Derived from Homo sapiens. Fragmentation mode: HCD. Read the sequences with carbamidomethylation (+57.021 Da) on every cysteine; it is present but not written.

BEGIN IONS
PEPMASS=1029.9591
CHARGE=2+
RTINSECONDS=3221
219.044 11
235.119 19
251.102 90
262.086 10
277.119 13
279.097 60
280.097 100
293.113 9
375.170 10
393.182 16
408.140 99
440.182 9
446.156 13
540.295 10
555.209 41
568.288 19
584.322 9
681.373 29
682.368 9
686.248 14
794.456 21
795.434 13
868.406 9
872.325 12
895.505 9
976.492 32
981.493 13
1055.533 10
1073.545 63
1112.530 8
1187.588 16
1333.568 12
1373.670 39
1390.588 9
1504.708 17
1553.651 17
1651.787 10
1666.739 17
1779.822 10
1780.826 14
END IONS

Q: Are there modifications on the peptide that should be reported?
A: None.

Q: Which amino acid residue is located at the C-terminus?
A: C = cysteine.

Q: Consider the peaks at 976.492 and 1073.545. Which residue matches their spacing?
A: The interval measures 97.053 and matches proline (P), residue mass 97.053.

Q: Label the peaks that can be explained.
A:
m/z 280.10: y2
m/z 393.18: y3
m/z 976.49: y8
m/z 1073.55: y9
m/z 1187.59: y10
m/z 1373.67: y11
m/z 1504.71: y12
m/z 1651.79: y13
m/z 1780.83: y14
m/z 279.10: b2
m/z 408.14: b3
m/z 555.21: b4
m/z 686.25: b5
m/z 872.33: b6
m/z 1333.57: b10
m/z 1390.59: b11
m/z 1553.65: b12
m/z 1666.74: b13
m/z 1779.82: b14
m/z 262.09: y2-H2O
m/z 375.17: y3-H2O
m/z 1055.53: y9-H2O
m/z 251.10: a2
m/z 235.12: PH internal
m/z 277.12: EF internal
m/z 293.11: YE internal
m/z 440.18: YEF internal
m/z 568.29: PHLGY internal
m/z 681.37: PHLGYI internal

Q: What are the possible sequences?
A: DYEFMWNPHLGYILTC
Conf.: 99%